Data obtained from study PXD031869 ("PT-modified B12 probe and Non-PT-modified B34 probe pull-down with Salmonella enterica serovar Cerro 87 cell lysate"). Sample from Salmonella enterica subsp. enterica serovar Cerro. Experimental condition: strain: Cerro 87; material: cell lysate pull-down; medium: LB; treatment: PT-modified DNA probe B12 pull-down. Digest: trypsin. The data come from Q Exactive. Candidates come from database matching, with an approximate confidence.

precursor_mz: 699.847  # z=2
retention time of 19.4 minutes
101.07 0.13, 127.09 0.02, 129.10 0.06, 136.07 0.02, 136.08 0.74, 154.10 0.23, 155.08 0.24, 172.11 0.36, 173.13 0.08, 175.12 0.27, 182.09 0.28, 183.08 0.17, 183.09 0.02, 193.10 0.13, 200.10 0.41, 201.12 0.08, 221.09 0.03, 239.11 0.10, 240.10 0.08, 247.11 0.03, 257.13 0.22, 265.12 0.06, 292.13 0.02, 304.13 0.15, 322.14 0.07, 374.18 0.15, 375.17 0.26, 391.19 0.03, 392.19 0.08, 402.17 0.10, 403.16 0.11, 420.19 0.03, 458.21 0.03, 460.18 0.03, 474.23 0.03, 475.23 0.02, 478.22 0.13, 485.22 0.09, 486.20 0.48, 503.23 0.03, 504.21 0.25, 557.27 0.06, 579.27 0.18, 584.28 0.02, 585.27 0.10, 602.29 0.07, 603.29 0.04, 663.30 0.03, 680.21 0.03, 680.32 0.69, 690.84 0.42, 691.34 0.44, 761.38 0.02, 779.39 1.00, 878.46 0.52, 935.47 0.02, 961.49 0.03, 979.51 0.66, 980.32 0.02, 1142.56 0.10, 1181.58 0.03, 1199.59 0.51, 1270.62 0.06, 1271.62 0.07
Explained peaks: 175.12 = y1 +R, 391.19 = y3 +SE, 478.22 = y4 +S, 579.27 = y5 +T, 680.32 = y6 +T, 779.39 = y7 +V, 878.46 = y8 +V, 979.51 = y9 +T, 1199.59 = y11 +GY, 1270.62 = y12 +A, 200.10 = b2 +QA, 257.13 = b3 +G, 420.19 = b4 +Y, 663.30 = y6-NH3, 761.38 = y7-H2O, 961.49 = y9-H2O, 1181.58 = y11-H2O, 182.09 = b2-H2O, 183.08 = b2-NH3, 239.11 = b3-H2O, 240.10 = b3-NH3, 402.17 = b4-H2O, 503.23 = b5-H2O, 504.21 = b5-NH3, 602.29 = b6-H2O, 101.07 = a1, 172.11 = a2, 392.19 = a4, 690.84 = parent-H2O^2+, 173.13 = int(TV-CO), 193.10 = int(GY-CO), 201.12 = int(TV), 221.09 = int(GY), 247.11 = int(YT-H2O), 265.12 = int(YT), 304.13 = int(GYT-H2O), 322.14 = int(GYT), 136.08 = immonium Y, 691.34 = parent-H2O^2+ isotope, 1271.62 = y12 isotope
Candidate peptides:
* QAGYTVVTTSSER	near certain
Formula: C58H95N17O23
Calculated mass: 1397.6787 Da
Backbone bonds with an ion: 11 of 12
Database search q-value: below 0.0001
Protein match: tRNA/rRNA methyltransferase (A6E75_03555, A0A2T9QCY8)
Precursor neutral mass: 1397.679 Da
Residues the ladder does not order: S11-E12